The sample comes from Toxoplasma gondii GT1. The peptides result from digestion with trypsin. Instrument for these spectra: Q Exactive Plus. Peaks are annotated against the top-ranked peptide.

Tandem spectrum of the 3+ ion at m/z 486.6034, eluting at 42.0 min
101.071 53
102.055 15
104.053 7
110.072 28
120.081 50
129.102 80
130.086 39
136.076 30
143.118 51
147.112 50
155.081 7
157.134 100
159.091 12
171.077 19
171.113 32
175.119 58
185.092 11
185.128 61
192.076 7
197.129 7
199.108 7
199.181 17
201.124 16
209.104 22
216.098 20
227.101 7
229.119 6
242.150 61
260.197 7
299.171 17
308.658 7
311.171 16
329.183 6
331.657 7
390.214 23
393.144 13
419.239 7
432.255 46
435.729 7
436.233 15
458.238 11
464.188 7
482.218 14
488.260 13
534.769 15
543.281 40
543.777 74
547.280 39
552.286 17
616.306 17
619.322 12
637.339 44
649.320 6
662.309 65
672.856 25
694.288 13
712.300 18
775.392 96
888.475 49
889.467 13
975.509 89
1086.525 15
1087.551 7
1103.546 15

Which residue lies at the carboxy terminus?
That is arginine (R).

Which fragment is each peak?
[(101.071, "imm Q"), (102.055, "imm E"), (143.118, "int. GL-CO"), (157.134, "a2"), (171.113, "int. GL"), (175.119, "y1"), (185.128, "b2"), (201.124, "int. SL"), (216.098, "int. QS"), (229.119, "int. LD"), (242.150, "b3"), (299.171, "int. GLQ"), (311.171, "int. LQS-H2O"), (329.183, "int. LQS"), (331.657, "y5 2+"), (432.255, "y3"), (436.233, "y7-NH3 2+"), (488.260, "y8 2+"), (543.281, "y9-H2O 2+"), (543.777, "y9-NH3 2+"), (547.280, "y4"), (552.286, "y9 2+"), (637.339, "y11 2+"), (662.309, "y5"), (672.856, "y12 2+"), (775.392, "y6"), (888.475, "y7"), (975.509, "y8")]

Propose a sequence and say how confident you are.
LAGLQSLLDDKER
Assignment confidence: almost certain, 99%